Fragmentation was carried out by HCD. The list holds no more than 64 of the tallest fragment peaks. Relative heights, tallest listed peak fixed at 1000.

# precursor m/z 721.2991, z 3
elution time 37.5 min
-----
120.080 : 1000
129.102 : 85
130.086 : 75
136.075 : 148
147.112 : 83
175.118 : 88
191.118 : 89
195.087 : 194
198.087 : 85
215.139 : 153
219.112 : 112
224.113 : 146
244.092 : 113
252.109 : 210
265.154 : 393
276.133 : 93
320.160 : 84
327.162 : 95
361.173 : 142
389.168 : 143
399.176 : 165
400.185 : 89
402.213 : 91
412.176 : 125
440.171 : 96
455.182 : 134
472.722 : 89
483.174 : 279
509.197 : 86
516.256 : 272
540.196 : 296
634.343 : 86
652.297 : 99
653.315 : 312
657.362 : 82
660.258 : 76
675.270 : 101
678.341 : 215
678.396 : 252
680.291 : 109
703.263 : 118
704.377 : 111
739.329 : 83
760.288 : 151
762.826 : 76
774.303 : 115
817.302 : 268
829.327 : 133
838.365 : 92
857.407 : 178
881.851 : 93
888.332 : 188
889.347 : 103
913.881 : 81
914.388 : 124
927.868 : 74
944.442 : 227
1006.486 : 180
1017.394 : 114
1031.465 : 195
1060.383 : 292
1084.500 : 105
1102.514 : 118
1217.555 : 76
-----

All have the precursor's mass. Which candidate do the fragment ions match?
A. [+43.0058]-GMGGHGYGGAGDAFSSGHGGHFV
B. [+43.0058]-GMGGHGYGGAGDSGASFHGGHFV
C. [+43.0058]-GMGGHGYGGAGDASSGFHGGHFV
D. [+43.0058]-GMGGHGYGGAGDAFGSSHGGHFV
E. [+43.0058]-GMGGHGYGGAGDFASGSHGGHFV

Select C ([+43.0058]-GMGGHGYGGAGDASSGFHGGHFV). Matching b and y ions: 15 for A, 14 for B, 18 for C, 15 for D and 14 for E.

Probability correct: 0.99
Peaks accounted for: 265.154 y2, 402.213 y3, 516.256 y5, 653.315 y6, 327.162 y6^2, 857.407 y8, 944.442 y9, 472.722 y9^2, 1031.465 y10, 1102.514 y11, 1217.555 y12, 483.174 b5, 540.196 b6, 703.263 b7, 760.288 b8, 817.302 b9, 888.332 b10, 1060.383 b12, 1084.500 y11-18, 455.182 a5, 675.270 a7, 195.087 int(GH), 244.092 int(AGD), 252.109 int(GGH), 389.168 int(HGGH), 399.176 int(GFHG), 120.080 immonium F, 136.075 immonium Y